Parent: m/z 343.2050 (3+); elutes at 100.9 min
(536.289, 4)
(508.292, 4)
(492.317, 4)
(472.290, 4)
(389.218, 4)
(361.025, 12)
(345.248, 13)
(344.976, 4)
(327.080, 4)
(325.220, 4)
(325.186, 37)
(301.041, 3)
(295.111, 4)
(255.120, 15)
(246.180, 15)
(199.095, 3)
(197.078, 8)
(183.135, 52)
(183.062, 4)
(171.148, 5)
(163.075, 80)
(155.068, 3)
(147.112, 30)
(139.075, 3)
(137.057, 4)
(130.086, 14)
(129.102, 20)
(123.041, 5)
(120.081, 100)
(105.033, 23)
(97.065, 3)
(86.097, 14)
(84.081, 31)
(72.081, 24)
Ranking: {"KLM(ox)FFVVK": "99%"}
Mods: oxidation on M3
Intensity explained: 51%
Bonds covered: 5 of 7
Protein match: Mitofusin FZO1 (FZO1, P38297)
Position in protein: 363-370
Neutral mass: 1026.593 Da
Stretches of unproven order: K1-M3
Annotated peaks: 72.081 imm. V, 84.081 imm. K-NH3, 86.097 imm. L/I, 120.081 imm. F, 129.102 y1-H2O, 130.086 y1-NH3, 147.112 y1, 246.180 y2, 325.220 b3-CH4SO, 345.248 y3, 389.218 b3, 472.290 b4-CH4SO, 492.317 y4, 508.292 a4, 536.289 b4

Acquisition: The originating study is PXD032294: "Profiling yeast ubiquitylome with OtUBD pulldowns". The sample was prepared from Saccharomyces cerevisiae. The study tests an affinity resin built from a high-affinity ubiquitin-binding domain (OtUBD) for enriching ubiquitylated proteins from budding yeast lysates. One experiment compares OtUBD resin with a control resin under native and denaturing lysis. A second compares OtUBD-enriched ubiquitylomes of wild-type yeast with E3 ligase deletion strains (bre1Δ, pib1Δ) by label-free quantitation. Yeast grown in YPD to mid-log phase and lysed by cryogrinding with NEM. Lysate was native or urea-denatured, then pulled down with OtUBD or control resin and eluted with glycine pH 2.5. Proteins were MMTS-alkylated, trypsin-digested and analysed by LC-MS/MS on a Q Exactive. Conditions of this sample: material: whole cell lysate, affinity pulldown eluate; medium: YPD; time: mid-exponential phase. Enzyme used for proteolysis: trypsin. Instrument for these spectra: Q Exactive.